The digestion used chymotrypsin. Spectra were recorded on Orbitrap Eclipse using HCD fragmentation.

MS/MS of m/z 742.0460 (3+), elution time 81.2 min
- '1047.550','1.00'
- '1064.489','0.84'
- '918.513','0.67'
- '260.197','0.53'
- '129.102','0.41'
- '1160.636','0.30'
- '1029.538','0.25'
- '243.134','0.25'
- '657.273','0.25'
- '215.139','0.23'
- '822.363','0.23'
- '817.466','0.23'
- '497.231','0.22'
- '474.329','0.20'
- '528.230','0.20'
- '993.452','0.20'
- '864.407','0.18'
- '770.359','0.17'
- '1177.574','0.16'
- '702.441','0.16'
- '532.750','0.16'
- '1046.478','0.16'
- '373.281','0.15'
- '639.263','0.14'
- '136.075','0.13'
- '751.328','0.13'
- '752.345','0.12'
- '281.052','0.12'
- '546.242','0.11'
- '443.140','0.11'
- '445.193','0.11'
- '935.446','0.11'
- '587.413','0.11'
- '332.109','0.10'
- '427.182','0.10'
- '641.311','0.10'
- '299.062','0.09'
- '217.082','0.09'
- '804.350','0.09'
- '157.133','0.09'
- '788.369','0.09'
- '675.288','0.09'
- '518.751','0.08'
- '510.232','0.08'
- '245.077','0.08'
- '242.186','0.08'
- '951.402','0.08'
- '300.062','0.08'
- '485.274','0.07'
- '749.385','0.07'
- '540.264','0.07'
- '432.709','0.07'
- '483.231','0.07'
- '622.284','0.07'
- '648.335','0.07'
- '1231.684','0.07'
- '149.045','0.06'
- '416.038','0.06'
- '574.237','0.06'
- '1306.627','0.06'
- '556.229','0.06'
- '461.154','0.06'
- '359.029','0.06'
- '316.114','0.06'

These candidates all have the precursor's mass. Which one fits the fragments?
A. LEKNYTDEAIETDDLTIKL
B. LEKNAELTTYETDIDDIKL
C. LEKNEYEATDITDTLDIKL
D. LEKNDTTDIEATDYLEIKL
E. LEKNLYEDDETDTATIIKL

(A)
Totals of matched b and y ions: 22 for A, 4 for B, 8 for C, 4 for D and 5 for E.

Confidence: confident
Peak assignments: 136.075: imm Y, 215.139: a2, 217.082: int(TD), 242.186: y2-H2O, 243.134: b2, 245.077: int(DE), 260.197: y2, 316.114: int(DEA), 332.109: int(TDD), 373.281: y3, 432.709: b7 2+, 445.193: int(TDDL), 461.154: int(ETDD), 474.329: y4, 485.274: b4, 497.231: b8 2+, 532.750: b9 2+, 587.413: y5, 648.335: b5, 702.441: y6, 749.385: b6, 817.466: y7, 864.407: b7, 918.513: y8, 993.452: b8, 1029.538: y9-H2O, 1046.478: b9-H2O, 1047.550: y9, 1064.489: b9, 1160.636: y10, 1177.574: b10, 1231.684: y11, 1306.627: b11